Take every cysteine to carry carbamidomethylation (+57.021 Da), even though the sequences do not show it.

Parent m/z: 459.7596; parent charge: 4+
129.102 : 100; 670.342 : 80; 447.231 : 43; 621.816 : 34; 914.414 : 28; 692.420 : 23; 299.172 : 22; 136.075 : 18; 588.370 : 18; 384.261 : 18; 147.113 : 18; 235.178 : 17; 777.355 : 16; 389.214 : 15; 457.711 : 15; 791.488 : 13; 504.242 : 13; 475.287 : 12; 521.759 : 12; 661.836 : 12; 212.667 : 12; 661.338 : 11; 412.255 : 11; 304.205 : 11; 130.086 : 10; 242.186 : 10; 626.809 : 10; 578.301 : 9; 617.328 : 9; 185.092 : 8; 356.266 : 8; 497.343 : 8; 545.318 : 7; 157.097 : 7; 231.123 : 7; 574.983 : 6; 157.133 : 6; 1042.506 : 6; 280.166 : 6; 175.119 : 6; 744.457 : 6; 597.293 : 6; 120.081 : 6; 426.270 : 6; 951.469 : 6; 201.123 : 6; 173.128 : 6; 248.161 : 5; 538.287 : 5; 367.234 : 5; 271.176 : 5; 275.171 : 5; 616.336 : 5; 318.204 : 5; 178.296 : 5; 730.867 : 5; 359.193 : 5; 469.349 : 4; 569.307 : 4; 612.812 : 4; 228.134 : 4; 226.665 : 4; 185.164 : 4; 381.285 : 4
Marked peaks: 147.113 -> y1, 275.171 -> y3, 389.214 -> y4, 504.242 -> y5, 617.328 -> y6, 777.355 -> y7, 914.414 -> y8, 457.711 -> y8(2+), 1042.506 -> y9, 521.759 -> y9(2+), 578.301 -> y10(2+), 621.816 -> y11(2+), 670.342 -> y12(2+), 447.231 -> y12(3+), 574.983 -> y16(3+), 242.186 -> b2, 384.261 -> b4, 497.343 -> b5, 129.102 -> y1-H2O, 130.086 -> y1-NH3, 201.123 -> y2-NH3, 612.812 -> y11-H2O(2+), 661.338 -> y12-H2O(2+), 661.836 -> y12-NH3(2+), 367.234 -> b4-NH3, 356.266 -> a4, 469.349 -> a5, 157.097 -> int(PS-CO), 185.092 -> int(PS), 271.176 -> int(KAA), 426.270 -> int(PSIK)
Proposed sequence: IKAAIPSIKHCLDNGAK
Probability correct: 0.99
Monoisotopic mass: 1835.0087 Da
Mass error: +0.3 ppm
Explained intensity: 65%
Cleavages seen: 14 of 16
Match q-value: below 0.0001
Protein match: Phosphoglycerate kinase 2 (Pgk2, P09041)
Residues: 40-56
Order taken from the database: G15-A16

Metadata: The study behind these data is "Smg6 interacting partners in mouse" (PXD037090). Sample origin: Mus musculus. Experimental condition: material: chromatoid body from testis; genotype: control (Smg6 floxed, Ngn3-Cre negative); extract: DDX4 immunoprecipitation (chromatoid body isolation). Cleavage enzyme: trypsin. Peptides were fragmented with HCD and the spectra were recorded on LTQ Orbitrap Elite.